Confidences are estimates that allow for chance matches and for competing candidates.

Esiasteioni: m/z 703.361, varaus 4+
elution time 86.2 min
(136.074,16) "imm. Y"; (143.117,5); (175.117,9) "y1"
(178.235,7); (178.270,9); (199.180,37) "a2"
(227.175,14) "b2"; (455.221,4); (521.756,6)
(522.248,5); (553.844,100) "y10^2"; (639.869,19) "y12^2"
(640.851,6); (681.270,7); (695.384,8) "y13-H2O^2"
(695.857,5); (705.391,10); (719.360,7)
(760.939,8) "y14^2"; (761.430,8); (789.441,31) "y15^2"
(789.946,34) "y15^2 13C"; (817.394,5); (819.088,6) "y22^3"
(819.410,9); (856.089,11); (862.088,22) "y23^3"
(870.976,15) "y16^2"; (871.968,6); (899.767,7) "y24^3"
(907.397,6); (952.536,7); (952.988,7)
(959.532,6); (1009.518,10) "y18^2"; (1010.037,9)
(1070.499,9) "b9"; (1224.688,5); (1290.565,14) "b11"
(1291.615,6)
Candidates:
  LIENADHNYYGIEGDPNALGLPIRR (0.90)
Modifications: none; Molecular formula: C124H192N36O39; Bonds covered: 10 of 24; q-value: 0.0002; Order not fixed by the main ion series: N4-H7, N8-Y9, I12-E13, G14-D15, P16-R24

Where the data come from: Sample details: organism: Saccharomyces cerevisiae. Protein digestion was performed with trypsin. Ion dissociation was performed by HCD.